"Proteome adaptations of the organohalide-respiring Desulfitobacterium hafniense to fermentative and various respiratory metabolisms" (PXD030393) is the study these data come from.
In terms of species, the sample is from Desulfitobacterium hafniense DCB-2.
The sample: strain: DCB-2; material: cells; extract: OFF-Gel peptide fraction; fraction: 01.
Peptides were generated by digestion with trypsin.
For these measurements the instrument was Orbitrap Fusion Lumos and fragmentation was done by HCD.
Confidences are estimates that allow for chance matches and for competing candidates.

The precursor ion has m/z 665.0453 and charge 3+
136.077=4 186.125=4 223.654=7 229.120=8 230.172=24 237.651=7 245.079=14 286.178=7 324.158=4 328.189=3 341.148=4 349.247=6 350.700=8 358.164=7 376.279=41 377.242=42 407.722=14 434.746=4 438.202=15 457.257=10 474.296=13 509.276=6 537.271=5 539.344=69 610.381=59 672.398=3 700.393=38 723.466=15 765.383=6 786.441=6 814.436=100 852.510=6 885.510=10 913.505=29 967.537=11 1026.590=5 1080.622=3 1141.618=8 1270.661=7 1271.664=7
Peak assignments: Y immonium at 136.08; int LD at 229.12; intact tag at 230.17; int DE at 245.08; int PPE at 324.16; int VLD at 328.19; int PEN at 341.15; a1+ at 349.25; int LDE at 358.16; y1+ at 376.28; b1+ at 377.24; int PPEN at 438.20; b2+ at 474.30; int PPENV at 537.27; y2+ at 539.34; y3+ at 610.38; a4+ at 672.40; b4+ at 700.39; y4+ at 723.47; a5+ at 786.44; b5+ at 814.44; y5+ at 852.51; a6+ at 885.51; b6+ at 913.51; y6+ at 967.54; b7+ at 1026.59; y7+ at 1080.62; b8+ at 1141.62; b9+ at 1270.66; b9+ iso1 at 1271.66
Best hit: [TMT6plex]-FPPENVLDELAYK[TMT6plex]
How sure: secure
Other possibilities: none found
PTMs: a TMT 6/10/11-plex tag on the N-terminus and a TMT 6/10/11-plex tag on K13
Molecular formula: C88[13C]8H147N17[15N]2O26
Explained intensity: 89%
Bond coverage: 11 of 12
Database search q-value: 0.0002
From protein: Cytochrome c-type biogenesis protein CcsB (Dhaf_3357, B8G2M5)
Residues: 182-194
Protein's organism: Desulfitobacterium hafniense